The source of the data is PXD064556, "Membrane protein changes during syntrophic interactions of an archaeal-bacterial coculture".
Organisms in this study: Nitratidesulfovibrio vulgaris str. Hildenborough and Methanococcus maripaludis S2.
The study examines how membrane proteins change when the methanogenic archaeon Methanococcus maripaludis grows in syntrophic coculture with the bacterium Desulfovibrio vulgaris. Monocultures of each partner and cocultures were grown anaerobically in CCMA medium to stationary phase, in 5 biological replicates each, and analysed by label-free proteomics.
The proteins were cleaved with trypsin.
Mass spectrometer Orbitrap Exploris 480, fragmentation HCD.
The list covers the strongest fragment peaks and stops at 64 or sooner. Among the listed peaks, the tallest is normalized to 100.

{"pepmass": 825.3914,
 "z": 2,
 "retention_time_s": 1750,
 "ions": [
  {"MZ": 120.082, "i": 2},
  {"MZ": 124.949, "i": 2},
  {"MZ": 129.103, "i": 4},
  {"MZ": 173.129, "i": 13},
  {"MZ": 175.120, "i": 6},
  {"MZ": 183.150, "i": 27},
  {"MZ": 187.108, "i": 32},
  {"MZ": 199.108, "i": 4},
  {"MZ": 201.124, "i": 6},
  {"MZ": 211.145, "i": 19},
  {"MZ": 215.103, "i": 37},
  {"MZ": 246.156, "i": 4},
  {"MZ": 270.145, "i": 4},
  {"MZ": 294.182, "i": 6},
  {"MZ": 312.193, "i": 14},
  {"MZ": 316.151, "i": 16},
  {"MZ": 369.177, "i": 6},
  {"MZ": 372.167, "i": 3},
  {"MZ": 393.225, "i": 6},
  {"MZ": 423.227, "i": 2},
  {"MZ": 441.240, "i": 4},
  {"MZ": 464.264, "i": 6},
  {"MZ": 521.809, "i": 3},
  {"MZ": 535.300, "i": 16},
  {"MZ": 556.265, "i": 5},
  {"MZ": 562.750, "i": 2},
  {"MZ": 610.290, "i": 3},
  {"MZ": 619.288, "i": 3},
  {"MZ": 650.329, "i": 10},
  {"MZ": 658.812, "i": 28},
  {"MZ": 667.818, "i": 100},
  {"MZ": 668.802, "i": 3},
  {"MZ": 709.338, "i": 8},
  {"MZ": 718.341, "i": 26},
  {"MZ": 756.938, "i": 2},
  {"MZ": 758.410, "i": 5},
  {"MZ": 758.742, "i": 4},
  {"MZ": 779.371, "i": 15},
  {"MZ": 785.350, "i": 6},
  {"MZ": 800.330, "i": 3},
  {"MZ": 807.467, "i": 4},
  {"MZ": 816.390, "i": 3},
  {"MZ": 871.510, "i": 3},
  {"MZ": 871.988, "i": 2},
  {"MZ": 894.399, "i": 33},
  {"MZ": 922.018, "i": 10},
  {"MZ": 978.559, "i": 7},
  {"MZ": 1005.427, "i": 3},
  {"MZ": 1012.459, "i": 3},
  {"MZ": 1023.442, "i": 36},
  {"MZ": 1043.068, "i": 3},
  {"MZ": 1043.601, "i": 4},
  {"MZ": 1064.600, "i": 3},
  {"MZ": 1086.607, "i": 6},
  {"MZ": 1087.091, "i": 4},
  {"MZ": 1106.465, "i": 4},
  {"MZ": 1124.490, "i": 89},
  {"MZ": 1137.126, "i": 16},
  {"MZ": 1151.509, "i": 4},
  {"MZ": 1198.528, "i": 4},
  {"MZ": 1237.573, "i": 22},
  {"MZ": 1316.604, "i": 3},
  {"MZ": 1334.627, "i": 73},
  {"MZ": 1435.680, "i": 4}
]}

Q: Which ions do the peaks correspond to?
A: 120.082 immonium F, 173.129 int VT-CO, 175.120 y1, 183.150 int PL-CO, 187.108 a2, 199.108 int TP, 201.124 int VT, 211.145 int PL, 215.103 b2, 246.156 y2, 294.182 int TPL-H2O, 312.193 int TPL, 316.151 b3, 393.225 y3, 441.240 int PLTE, 464.264 y4, 535.300 y5, 556.265 int PLTED, 562.750 y10(2+), 610.290 y11-H2O(2+), 619.288 y11(2+), 650.329 y6, 658.812 y12-H2O(2+), 667.818 y12(2+), 709.338 y13-H2O(2+), 718.341 y13(2+), 779.371 y7, 816.390 parent-H2O(2+), 894.399 y8, 1005.427 y9-H2O, 1023.442 y9, 1124.490 y10, 1237.573 y11, 1334.627 y12, 1435.680 y13

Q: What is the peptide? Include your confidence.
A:
#1 DVTPLTEDEDAAFAR	confident, 99%

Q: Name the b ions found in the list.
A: b2 and b3.

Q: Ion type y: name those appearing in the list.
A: y1, y2, y3, y4, y5, y6, y7, y8, y9, y10, y11, y12 and y13.

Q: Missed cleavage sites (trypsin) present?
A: Missed sites: 0.

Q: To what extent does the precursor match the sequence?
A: The mass error is +6.2 ppm, as the calculated m/z is 825.3863.